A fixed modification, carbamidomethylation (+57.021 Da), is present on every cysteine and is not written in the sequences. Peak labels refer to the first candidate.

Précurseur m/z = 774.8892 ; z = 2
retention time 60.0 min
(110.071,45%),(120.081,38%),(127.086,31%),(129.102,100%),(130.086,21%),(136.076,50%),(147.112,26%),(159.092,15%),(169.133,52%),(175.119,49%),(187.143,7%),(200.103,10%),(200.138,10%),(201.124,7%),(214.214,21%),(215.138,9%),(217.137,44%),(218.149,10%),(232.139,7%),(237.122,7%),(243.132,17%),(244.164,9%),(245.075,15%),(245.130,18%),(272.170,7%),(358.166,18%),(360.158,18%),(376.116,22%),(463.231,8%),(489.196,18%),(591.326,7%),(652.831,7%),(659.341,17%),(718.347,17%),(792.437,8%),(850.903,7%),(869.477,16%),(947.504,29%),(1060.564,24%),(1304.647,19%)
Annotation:
| m/z | ion |
|---|---|
| 147.112 | y1 +K |
| 218.149 | y2 +A |
| 463.231 | y4 +NM |
| 591.326 | y5 +K |
| 947.504 | y8 +ENL |
| 1304.647 | y11 +DEI |
| 652.831 | y11^2+ |
| 718.347 | y12^2+ +M |
| 245.130 | b2 +LM |
| 360.158 | b3 +D |
| 489.196 | b4 +E |
| 129.102 | y1-18 |
| 130.086 | y1-17 |
| 200.138 | y2-18 |
| 201.124 | y2-17 |
| 217.137 | a2 |
| 376.116 | int MDE |
Call: LMDEIENLKNMAK
Chance of being right: 0.99
Not ruled out: none
PTMs: none
Molecular formula: C65H113N17O22S2
Calculated monoisotopic mass: 1547.7688 Da
Share of listed intensity explained: 44%
Cleavages seen: 9 of 12
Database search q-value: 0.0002
From protein: Endoplasmic reticulum transmembrane protein (DPMN_005092, A0A9D4MSU0)
Location: 150-162
Observed mass: 1547.764 Da
Order not fixed by the main ion series: E6-L8, N10-M11

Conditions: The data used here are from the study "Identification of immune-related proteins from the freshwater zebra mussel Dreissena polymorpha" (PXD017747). The sample was obtained from Dreissena polymorpha. The study looks for immune proteins of the zebra mussel Dreissena polymorpha by exposing pooled hemolymph ex vivo for 4 h to the protozoan Cryptosporidium parvum or to RNA poly I:C (a virus mimic), against unexposed controls. Hemocytes and plasma were analysed separately by label-free shotgun proteomics, with five replicates per condition and compartment. Protein cleavage by trypsin. Acquisition was done on Q Exactive HF.